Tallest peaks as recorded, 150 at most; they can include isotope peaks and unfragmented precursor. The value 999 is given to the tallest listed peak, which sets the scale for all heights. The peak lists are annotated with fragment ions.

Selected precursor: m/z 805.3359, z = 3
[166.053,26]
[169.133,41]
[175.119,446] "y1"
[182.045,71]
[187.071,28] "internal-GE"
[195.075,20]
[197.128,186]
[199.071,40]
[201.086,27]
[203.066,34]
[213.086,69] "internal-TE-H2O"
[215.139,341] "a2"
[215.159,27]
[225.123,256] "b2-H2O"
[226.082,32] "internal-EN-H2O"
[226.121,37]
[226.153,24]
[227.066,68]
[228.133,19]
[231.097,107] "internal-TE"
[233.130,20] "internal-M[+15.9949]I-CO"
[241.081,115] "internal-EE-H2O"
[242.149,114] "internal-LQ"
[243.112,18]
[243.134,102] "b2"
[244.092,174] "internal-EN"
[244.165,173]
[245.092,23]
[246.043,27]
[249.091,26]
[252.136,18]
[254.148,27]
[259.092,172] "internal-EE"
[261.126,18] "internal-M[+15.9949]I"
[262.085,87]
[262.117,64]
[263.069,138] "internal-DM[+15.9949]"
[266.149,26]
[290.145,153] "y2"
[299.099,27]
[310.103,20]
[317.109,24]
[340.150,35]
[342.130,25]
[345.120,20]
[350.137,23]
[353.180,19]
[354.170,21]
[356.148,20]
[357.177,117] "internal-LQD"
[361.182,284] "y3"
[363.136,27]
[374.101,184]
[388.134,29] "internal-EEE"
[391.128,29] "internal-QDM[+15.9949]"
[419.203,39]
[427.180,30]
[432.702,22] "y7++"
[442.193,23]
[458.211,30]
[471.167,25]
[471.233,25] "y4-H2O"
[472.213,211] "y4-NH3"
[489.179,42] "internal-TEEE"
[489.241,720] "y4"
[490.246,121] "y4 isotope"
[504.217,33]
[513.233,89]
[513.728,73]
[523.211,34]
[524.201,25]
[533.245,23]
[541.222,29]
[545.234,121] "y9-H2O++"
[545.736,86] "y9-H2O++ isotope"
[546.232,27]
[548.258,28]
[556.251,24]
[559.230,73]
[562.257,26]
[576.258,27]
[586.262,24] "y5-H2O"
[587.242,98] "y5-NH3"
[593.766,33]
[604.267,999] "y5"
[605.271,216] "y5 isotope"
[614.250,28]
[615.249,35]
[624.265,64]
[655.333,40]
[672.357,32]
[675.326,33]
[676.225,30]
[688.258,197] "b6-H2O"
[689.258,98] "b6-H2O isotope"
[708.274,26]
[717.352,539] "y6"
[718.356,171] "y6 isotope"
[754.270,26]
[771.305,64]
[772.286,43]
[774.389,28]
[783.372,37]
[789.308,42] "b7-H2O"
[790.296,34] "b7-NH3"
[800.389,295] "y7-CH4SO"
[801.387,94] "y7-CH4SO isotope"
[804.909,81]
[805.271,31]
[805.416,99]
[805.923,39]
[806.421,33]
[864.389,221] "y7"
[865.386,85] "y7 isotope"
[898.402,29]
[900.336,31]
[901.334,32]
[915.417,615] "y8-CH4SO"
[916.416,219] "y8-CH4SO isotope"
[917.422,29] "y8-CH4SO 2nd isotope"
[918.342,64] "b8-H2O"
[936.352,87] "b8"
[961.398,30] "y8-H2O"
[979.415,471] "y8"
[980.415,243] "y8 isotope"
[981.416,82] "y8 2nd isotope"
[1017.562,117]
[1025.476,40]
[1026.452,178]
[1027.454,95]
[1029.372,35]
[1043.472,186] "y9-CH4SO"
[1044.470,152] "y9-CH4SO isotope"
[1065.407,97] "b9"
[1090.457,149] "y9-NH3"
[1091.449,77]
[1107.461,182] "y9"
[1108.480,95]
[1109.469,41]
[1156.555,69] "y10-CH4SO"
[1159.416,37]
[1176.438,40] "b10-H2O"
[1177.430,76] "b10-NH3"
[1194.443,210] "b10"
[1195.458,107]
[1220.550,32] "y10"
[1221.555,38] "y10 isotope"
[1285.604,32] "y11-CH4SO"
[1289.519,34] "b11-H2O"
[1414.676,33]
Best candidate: ELGENM[+31.9898]TEEELQDM[+15.9949]IDQADR
Confidence in the match: strong
Modified residues: dioxidation on M6 and oxidation on M14
Formula: C94H152N26O44S2
Theoretical neutral mass: 2412.9897 Da
Error: -1.6 ppm
Intensity explained: 72%
Cleavages seen: 13 of 19
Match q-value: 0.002
From protein: EF-hand domain-containing protein (PANT1444_LOCUS20961, A0A7S0I581)
Species: Phaeocystis antarctica
Measured neutral mass: 2412.986 Da

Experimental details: The sample derives from Phaeocystis antarctica. The protein sample was treated with trypsin for digestion. The instrument was Q Exactive.